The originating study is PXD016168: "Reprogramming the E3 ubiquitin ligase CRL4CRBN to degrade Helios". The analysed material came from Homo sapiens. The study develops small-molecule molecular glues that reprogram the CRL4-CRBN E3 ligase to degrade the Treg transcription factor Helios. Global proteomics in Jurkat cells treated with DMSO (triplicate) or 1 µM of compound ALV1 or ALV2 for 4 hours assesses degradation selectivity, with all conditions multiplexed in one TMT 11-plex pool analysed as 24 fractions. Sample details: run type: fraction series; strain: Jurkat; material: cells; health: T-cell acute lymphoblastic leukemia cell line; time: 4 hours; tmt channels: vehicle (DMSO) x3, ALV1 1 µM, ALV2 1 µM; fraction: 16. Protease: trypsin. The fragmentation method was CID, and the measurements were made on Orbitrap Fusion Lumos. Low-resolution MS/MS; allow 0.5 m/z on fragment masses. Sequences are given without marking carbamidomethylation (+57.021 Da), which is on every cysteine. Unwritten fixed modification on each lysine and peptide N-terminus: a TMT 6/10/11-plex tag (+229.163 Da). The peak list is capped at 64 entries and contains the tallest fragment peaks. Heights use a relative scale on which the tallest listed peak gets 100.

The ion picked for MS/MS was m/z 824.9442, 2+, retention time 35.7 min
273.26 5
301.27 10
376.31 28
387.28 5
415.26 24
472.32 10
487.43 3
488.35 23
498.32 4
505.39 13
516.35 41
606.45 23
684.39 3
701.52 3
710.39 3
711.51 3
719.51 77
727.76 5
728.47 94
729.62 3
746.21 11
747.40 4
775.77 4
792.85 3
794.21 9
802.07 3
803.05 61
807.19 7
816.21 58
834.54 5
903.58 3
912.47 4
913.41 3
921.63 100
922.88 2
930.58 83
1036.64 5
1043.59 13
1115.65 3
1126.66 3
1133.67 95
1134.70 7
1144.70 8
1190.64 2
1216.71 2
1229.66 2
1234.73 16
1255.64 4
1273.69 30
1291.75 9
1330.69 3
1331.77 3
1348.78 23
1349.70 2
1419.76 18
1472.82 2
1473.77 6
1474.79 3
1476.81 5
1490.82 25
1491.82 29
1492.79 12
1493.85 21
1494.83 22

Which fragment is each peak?
376.31	y_1
505.39	y_2
606.45	y_3
719.51	y_4
834.54	y_5
921.63	y_6
1036.64	y_7
1133.67	y_8
1234.73	y_9
1348.78	y_10
301.27	b_1
415.26	b_2
516.35	b_3
728.47	b_5
930.58	b_7
1043.59	b_8
1144.70	b_9
1273.69	b_10
487.43	y_2-H2O
701.52	y_4-H2O
903.58	y_6-H2O
1115.65	y_8-H2O
1216.71	y_9-H2O
1330.69	y_10-H2O
1331.77	y_10-NH3
498.32	b_3-H2O
710.39	b_5-H2O
912.47	b_7-H2O
1126.66	b_9-H2O
1255.64	b_10-H2O
273.26	a_1
387.28	a_2
488.35	a_3 or y_2-NH3
816.21	precursor-H2O++
729.62	b_5 M+1
1134.70	y_8 M+1
1349.70	y_10 M+1

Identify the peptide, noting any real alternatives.
ANTPDSDITEK
ID confidence: 99%

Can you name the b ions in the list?
b1, b2, b3, b5, b7, b8, b9 and b10.